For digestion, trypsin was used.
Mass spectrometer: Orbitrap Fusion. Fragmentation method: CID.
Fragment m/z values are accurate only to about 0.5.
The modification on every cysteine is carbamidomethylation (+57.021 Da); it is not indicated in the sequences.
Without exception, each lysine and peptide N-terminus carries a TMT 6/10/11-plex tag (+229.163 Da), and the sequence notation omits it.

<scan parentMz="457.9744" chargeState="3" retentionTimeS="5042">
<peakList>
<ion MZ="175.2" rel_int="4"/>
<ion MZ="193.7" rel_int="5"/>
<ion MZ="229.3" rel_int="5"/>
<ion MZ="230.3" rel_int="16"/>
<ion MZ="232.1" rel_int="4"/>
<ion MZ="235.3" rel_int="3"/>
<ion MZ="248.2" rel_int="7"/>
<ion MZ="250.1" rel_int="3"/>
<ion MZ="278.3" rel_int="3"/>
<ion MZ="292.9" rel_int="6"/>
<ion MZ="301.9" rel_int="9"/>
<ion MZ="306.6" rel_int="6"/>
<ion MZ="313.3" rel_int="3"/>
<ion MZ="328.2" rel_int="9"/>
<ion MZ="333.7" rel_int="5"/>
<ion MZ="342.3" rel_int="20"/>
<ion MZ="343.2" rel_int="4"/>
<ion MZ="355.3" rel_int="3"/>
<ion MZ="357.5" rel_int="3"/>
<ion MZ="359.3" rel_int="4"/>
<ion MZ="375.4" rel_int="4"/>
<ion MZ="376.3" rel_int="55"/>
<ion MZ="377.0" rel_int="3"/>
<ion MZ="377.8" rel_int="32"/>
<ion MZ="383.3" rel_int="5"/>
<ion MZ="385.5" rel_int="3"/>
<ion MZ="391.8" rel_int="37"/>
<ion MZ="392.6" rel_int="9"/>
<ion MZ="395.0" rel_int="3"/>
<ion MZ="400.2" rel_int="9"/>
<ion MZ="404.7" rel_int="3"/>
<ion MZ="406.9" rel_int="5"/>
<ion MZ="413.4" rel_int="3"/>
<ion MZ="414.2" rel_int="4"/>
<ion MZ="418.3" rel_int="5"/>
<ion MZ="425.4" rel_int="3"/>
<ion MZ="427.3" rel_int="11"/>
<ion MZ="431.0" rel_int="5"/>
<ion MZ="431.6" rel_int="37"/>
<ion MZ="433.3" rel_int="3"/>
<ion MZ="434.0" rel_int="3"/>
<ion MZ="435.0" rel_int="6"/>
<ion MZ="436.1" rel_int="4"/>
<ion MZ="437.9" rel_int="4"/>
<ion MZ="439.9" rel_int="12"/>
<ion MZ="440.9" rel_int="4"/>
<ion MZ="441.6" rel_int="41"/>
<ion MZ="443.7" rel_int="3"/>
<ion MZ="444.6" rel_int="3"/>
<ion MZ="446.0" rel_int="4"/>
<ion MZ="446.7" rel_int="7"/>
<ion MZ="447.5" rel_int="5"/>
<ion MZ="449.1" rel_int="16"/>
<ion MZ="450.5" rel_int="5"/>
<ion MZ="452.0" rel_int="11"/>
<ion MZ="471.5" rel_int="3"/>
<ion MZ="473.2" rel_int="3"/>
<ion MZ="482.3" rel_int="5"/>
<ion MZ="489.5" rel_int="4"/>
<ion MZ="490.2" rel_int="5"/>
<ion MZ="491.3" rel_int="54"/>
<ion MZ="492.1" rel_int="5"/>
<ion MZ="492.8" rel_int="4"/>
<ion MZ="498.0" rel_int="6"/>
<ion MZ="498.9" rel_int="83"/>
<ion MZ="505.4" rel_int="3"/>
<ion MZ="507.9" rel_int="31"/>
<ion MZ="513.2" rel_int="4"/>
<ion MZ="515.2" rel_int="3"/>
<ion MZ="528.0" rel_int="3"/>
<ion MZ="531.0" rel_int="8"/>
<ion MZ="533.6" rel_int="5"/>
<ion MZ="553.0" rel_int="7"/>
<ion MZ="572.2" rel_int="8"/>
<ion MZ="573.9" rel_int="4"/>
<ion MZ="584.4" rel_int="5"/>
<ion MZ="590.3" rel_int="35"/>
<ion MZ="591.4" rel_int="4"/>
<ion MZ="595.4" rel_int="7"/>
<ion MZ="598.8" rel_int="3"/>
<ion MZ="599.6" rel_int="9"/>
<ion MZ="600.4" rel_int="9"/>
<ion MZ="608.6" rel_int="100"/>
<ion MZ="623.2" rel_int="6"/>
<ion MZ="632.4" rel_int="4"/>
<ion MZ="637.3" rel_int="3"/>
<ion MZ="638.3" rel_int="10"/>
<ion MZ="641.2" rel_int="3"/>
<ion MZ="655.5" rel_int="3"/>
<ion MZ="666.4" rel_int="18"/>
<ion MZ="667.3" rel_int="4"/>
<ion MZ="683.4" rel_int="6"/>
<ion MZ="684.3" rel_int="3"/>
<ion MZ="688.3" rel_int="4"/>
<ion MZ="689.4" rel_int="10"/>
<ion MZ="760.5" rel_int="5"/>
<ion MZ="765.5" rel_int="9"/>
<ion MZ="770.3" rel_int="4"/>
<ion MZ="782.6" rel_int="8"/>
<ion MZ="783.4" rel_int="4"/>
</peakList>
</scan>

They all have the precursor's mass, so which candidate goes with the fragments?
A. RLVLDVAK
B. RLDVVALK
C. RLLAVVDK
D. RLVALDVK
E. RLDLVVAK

The peptide is RLLAVVDK (C). The counts of b and y ions that match are 7 for A, 7 for B, 14 for C, 9 for D and 6 for E.

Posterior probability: 99%
Labelled peaks: 376.3 (y1 +K) | 491.3 (y2 +D) | 590.3 (y3 +V) | 689.4 (y4 +V) | 760.5 (y5 +A) | 683.4 (b4) | 342.3 (b4++) | 782.6 (b5 +V) | 391.8 (b5++) | 441.6 (b6++ +V) | 498.9 (b7++ +D) | 666.4 (b4-NH3) | 765.5 (b5-NH3) | 584.4 (a3) | 452.0 (precursor-H2O+++) | 492.1 (y2 iso1) | 591.4 (y3 iso1) | 667.3 (b4-NH3 iso1) | 684.3 (b4 iso1) | 783.4 (b5 iso1)